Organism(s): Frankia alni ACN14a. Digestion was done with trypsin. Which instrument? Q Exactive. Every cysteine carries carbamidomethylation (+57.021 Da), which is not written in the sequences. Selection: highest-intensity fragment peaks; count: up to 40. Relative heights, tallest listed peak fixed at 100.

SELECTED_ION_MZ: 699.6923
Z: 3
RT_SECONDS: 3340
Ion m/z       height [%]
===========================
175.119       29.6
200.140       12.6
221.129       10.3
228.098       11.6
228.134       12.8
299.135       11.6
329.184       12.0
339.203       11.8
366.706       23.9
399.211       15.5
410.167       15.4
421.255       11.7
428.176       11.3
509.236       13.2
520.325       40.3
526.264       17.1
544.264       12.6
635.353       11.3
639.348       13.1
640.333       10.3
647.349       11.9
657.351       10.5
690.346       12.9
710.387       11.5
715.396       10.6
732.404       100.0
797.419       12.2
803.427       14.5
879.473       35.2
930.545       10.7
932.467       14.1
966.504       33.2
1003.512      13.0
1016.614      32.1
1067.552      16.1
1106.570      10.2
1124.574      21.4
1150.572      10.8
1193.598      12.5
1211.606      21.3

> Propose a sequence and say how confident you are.
QSGATVLASASGTSFPDVFVR
Probability correct: 99%

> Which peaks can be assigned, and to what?
- y1, 175.12
- internal GATV, 329.18
- y6(2+), 366.71
- y3, 421.26
- b5-NH3, 428.18
- y4, 520.33
- b6-H2O, 526.26
- y5, 635.35
- b7-H2O, 639.35
- b7-NH3, 640.33
- b7, 657.35
- b8-H2O, 710.39
- y6, 732.40
- b9-H2O, 797.42
- y7, 879.47
- y8, 966.50
- y9, 1067.55
- y10-H2O, 1106.57
- y10, 1124.57
- y11-H2O, 1193.60
- y11, 1211.61

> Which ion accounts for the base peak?
m/z 732.404 is labelled y6, which refers to the last 6 residues (PDVFVR), charge 1+.

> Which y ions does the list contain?
y1, y3, y4, y5, y6, y7, y8, y9, y10 and y11.

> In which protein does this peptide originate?
SsuA/THI5-like domain-containing protein (FRAAL0148, Q0RUB6), residues 143 to 163.